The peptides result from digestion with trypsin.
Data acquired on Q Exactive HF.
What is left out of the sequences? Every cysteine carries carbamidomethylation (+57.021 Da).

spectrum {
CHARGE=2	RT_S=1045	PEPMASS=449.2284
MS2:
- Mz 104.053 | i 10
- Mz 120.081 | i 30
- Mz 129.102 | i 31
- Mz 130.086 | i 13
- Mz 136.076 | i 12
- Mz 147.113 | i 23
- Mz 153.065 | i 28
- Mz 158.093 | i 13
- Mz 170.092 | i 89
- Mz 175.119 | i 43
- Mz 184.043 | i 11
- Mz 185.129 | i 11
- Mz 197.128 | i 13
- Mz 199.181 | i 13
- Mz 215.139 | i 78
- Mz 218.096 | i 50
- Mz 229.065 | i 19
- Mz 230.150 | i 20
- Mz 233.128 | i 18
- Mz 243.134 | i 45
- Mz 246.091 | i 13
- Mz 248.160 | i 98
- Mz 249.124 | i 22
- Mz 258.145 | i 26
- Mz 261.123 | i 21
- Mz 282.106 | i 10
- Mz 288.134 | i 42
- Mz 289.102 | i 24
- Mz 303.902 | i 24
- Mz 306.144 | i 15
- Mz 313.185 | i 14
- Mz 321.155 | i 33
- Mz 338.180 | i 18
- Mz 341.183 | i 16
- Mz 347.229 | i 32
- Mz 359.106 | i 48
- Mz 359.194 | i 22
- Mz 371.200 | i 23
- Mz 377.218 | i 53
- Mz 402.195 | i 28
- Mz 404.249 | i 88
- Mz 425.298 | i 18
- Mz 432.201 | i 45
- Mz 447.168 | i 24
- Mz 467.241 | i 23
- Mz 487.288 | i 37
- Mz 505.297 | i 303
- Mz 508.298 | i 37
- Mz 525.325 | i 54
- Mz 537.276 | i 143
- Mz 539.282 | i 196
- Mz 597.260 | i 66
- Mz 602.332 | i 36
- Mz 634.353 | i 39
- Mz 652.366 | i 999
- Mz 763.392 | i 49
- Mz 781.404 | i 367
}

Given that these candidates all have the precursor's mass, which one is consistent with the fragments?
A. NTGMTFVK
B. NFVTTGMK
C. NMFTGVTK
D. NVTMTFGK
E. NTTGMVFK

The answer is NMFTGVTK, option C.

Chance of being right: 99%
Matched peaks: 147.113 [y1 +K] | 248.160 [y2 +T] | 347.229 [y3 +V] | 404.249 [y4 +G] | 505.297 [y5 +T] | 652.366 [y6 +F] | 246.091 [b2 +NM] | 129.102 [y1-H2O] | 130.086 [y1-NH3] | 230.150 [y2-H2O] | 487.288 [y5-H2O] | 634.353 [y6-H2O] | 229.065 [b2-NH3] | 218.096 [a2] | 249.124 [internal-FT] | 258.145 [internal-TGV] | 288.134 [internal-FTG-H2O] | 306.144 [internal-FTG] | 359.194 [internal-TGVT] | 104.053 [immonium M] | 120.081 [immonium F]